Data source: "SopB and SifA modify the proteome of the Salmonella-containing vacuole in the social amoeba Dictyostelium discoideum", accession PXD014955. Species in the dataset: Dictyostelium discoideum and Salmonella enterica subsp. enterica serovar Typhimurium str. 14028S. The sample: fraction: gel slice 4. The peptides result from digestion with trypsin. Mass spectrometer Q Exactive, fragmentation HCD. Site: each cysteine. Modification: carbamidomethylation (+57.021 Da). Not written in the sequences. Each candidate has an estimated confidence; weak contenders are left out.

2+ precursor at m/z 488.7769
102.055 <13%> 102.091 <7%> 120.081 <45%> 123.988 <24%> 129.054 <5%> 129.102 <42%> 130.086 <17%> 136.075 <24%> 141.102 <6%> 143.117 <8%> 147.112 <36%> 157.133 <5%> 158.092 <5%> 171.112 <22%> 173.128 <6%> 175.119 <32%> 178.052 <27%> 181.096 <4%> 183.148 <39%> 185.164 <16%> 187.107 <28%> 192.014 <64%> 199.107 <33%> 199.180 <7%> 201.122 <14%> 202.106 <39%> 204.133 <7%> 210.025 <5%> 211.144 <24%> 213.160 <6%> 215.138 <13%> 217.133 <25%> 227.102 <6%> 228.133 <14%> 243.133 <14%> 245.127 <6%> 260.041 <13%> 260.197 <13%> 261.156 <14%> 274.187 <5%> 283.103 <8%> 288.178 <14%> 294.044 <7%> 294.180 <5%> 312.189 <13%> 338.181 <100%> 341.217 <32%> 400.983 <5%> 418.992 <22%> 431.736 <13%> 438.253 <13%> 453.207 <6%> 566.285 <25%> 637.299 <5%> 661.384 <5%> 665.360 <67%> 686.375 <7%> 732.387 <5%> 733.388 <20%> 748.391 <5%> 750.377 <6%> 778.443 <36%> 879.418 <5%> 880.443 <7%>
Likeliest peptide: TPIVIDYR, 99%
Mods: none | Elemental formula: C45H73N11O13 | Matched intensity: 33% | Bond coverage: 7 of 7 | Protein's organism: Dictyostelium discoideum | Residues whose order the peaks leave open: none
Matched peaks: {"136.075": "immonium Y", "158.092": "y1-NH3", "171.112": "a2", "175.119": "y1", "181.096": "b2-H2O", "199.107": "b2", "294.180": "b3-H2O", "312.189": "b3", "338.181": "y2", "438.253": "y7 2+", "453.207": "y3", "566.285": "y4", "665.360": "y5", "778.443": "y6"}